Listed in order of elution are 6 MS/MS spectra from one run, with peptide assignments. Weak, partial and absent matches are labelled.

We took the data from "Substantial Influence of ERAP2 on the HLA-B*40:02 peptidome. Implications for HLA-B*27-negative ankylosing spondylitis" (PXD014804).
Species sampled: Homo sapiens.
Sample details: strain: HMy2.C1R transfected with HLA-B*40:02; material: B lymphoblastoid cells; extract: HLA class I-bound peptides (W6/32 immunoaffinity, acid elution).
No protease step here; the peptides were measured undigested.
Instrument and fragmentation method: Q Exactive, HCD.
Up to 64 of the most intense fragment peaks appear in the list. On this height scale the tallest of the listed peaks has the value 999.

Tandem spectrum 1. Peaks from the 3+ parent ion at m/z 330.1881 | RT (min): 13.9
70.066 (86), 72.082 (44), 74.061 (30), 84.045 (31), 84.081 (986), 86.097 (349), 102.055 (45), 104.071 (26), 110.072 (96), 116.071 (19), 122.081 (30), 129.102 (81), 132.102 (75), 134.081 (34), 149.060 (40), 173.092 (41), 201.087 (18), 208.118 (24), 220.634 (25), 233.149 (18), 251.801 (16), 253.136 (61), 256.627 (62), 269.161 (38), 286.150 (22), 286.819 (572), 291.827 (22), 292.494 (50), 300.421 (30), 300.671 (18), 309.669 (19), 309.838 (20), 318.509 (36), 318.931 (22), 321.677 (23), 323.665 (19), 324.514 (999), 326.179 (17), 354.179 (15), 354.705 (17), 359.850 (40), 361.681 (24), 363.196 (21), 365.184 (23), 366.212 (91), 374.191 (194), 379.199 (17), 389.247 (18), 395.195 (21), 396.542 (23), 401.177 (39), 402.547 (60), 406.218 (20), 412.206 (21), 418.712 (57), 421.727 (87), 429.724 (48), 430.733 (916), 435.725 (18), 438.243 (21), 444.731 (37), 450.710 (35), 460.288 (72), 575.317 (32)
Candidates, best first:
  KERDARTL, confident, 99%
Mods: none | Calculated mass: 987.5461 Da | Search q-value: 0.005 | Neutral mass: 987.542 Da
Matched peaks: 324.51 p-NH3+++ | 84.08 imm. K-NH3 | 430.73 y7++ | 86.10 imm. L/I | 366.21 y6++ | 421.73 y7-H2O++ | 132.10 y1 | 460.29 y4 | 256.63 b4-NH3++ | 102.06 imm. E | 401.18 ERD internal | 575.32 y5 | 84.05 imm. E-H2O | 74.06 imm. T | 286.15 ER internal | 233.15 y2 | 389.25 y3

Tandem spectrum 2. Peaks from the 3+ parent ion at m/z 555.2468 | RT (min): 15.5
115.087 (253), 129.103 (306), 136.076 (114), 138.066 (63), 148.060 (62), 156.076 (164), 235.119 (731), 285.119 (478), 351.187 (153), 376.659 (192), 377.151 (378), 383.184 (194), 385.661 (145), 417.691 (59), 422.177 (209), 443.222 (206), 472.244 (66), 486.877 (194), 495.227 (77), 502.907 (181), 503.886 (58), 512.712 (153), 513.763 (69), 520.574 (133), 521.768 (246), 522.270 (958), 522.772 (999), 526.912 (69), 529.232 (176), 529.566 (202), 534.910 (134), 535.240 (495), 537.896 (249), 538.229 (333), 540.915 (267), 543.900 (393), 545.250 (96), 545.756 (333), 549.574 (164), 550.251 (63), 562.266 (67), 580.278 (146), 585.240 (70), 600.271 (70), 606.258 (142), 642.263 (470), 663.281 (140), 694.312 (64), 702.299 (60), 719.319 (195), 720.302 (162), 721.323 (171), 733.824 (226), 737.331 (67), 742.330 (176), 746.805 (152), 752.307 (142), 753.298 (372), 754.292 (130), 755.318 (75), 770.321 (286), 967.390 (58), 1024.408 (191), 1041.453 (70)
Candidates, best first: none found
Neutral mass: 1662.719 Da

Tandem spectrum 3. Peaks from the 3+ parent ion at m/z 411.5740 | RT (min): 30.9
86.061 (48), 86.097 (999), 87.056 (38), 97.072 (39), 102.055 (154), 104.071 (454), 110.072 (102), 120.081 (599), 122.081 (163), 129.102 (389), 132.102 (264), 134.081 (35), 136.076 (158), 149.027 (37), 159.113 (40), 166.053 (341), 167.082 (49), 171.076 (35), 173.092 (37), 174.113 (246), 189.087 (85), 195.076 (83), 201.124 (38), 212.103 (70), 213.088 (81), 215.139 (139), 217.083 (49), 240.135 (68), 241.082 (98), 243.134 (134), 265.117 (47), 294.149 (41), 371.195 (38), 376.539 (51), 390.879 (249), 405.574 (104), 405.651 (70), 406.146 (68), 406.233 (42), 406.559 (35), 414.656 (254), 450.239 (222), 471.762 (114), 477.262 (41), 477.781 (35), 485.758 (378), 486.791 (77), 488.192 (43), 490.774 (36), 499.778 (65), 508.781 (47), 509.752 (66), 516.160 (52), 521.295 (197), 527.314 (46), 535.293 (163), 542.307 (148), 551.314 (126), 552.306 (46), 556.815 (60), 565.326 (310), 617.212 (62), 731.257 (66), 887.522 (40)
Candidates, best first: not identified
Neutral mass: 1231.700 Da

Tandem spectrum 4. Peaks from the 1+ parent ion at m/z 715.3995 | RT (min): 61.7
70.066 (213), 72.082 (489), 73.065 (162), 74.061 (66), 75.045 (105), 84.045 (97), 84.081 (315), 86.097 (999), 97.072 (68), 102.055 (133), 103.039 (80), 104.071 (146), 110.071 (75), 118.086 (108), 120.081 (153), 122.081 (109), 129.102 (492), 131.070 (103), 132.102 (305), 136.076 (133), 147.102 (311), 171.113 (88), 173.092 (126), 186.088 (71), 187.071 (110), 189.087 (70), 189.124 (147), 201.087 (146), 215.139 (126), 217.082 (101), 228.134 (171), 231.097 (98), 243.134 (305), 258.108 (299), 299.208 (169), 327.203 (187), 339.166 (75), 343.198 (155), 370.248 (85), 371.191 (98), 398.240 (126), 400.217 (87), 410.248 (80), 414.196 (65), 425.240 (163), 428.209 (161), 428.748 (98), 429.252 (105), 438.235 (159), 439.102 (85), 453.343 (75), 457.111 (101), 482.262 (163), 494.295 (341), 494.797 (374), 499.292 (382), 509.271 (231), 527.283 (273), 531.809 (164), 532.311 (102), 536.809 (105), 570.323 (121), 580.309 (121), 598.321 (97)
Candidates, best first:
  DAAIVGAV, possible, 50%
  AEGLGVAV, possible, 40%
The fragments do not clearly separate these candidates.
Neutral mass: 714.392 Da
Matched peaks, assuming the first: 86.10 imm. L/I | 72.08 imm. V | 258.11 b3 | 527.28 b6 | 509.27 b6-H2O | 327.20 y4-H2O | 228.13 y3-H2O | 343.20 a4 | 189.12 y2 | 570.32 a7 | 580.31 b7-H2O | 187.07 b2 | 118.09 y1 | 371.19 b4 | 598.32 b7 | 171.11 y2-H2O

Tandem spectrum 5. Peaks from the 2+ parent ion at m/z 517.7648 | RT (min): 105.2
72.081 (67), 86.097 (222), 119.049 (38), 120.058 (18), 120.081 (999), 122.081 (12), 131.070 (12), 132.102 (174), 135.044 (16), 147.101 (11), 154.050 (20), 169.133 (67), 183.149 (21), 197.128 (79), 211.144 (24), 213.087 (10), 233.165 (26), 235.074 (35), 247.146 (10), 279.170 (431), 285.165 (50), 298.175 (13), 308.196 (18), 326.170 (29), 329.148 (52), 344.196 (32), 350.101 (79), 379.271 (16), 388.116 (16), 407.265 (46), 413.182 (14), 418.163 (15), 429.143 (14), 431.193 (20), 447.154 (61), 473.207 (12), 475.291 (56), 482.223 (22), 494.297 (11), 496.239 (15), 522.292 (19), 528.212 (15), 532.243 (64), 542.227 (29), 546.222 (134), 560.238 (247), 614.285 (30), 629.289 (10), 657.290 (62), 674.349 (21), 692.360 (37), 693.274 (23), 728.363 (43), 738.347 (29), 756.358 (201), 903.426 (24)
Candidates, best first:
  SM[Oxidation]DPLPVFL, probable, 95%
Mods: oxidation on M2 | Calculated mass: 1033.5154 Da | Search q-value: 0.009 | Neutral mass: 1033.515 Da
Matched peaks: 120.08 imm. F | 279.17 y2 | 560.24 b5 | 86.10 imm. L/I | 756.36 b7 | 132.10 y1 | 197.13 PV internal | 350.10 b3 | 72.08 imm. V | 169.13 PV-CO internal | 532.24 a5 | 657.29 b6 | 447.15 b4 | 475.29 y4 | 407.27 PLPV internal | 728.36 a7 | 692.36 b7-CH4SO | 235.07 b2 | 344.20 PVF internal | 542.23 b5-H2O | 326.17 DPL internal | 738.35 b7-H2O | 903.43 b8 | 211.14 PL internal | 183.15 PL-CO internal | 308.20 PLP internal | 496.24 b5-CH4SO | 429.14 b4-H2O | 473.21 M[Oxidation]DPL internal | 213.09 DP internal | 247.15 VF internal

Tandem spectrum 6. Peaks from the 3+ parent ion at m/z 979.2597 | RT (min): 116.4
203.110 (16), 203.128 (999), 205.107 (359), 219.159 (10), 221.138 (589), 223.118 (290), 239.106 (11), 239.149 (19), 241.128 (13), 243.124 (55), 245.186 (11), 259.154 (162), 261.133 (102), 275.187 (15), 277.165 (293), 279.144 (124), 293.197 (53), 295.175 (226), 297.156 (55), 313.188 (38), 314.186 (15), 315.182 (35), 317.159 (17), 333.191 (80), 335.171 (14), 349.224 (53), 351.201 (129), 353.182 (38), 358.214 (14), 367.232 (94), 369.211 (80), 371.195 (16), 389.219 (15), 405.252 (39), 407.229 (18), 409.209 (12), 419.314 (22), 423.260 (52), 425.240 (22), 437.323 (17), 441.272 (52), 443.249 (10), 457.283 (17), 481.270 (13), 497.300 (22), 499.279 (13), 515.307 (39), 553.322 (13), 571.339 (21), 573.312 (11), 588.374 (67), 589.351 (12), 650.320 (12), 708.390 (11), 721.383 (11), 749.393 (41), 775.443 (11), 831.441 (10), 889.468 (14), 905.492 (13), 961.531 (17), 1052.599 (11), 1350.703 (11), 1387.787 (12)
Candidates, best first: not identified
Neutral mass: 2934.757 Da